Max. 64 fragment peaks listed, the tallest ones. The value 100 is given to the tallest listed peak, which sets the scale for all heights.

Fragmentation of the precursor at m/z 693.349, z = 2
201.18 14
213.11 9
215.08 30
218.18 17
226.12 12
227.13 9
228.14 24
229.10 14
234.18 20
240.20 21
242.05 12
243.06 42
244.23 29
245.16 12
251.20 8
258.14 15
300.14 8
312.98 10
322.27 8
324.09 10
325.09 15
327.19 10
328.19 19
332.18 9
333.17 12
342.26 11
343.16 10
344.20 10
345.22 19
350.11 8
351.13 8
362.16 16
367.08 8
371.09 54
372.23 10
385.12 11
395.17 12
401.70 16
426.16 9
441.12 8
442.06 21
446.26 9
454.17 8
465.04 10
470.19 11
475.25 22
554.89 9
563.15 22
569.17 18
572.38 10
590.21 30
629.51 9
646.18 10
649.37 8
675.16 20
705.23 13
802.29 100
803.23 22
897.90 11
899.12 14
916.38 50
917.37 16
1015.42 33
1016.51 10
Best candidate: LEQVNPDDLQSK
Chance of being right: 0.99
Modified residues: none | Formula: C58H96N16O23 | Matched intensity: 46% | Bond coverage: 9 of 11 | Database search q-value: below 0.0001 | Protein match: Uncharacterized protein YaaN (yaaN, P37535) | Location: 107-118 | Precursor neutral mass: 1384.683 Da | Residues whose order the peaks leave open: L1-E2, S11-K12
Peak assignments: 802.29 -> y7, 371.09 -> b3, 916.38 -> y8, 243.06 -> b2, 1015.42 -> y9, 215.08 -> a2, 590.21 -> y5, 475.25 -> y4, 803.23 -> y7 M+1, 234.18 -> y2, 401.70 -> y7²⁺, 362.16 -> y3, 917.37 -> y8 M+1, 705.23 -> y6, 470.19 -> b4, 372.23 -> b3 M+1, 1016.51 -> y9 M+1

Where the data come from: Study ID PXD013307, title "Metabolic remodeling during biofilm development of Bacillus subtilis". Sample source (organism): Bacillus subtilis subsp. subtilis NCIB 3610 = ATCC 6051 = DSM 10. Experimental condition: strain: NCIB 3610; material: pellicle biofilm cells; time: 32 h. Digestion: trypsin. The data were collected using HCD fragmentation. Fragment m/z values are accurate only to about 0.5.